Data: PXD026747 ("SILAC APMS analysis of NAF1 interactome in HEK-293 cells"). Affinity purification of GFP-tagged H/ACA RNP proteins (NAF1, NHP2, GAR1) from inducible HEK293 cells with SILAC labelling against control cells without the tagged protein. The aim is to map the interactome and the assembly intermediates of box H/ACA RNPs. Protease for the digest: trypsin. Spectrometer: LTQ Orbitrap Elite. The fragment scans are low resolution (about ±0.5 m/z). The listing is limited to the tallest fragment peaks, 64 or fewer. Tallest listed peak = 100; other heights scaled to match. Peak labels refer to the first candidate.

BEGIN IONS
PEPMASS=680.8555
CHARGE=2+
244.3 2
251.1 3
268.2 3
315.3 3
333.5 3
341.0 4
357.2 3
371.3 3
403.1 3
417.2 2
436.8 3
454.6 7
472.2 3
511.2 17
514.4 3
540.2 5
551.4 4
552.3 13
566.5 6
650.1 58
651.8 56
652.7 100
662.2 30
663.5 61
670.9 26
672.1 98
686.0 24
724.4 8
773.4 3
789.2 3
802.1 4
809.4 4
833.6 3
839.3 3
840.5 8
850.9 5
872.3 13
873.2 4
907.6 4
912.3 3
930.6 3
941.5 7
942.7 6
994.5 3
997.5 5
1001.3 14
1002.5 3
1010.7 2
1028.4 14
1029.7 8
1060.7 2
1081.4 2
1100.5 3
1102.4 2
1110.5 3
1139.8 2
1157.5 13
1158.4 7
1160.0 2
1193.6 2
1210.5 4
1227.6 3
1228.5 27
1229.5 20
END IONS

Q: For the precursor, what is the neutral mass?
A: (m/z − 1.00728) × 2 = 1359.696 Da.

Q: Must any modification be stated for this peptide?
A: Modified: yes (a SILAC label on K1 and a SILAC label on K13).

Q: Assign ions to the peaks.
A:
m/z 511.2: y5
m/z 840.5: y8 +ESI
m/z 941.5: y9 +T
m/z 1028.4: y10 +S
m/z 1157.5: y11 +E
m/z 1228.5: y12 +A
m/z 650.1: b6
m/z 994.5: b10
m/z 1081.4: b11 +S
m/z 315.3: b3-H2O
m/z 403.1: b4-NH3
m/z 1193.6: b12-NH3
m/z 672.1: precursor-H2O 2+
m/z 1158.4: y11 isotope
m/z 1229.5: y12 isotope

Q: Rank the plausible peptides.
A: K[Label:2H(4)]AESTESIGSSEK[Label:2H(4)] [99%]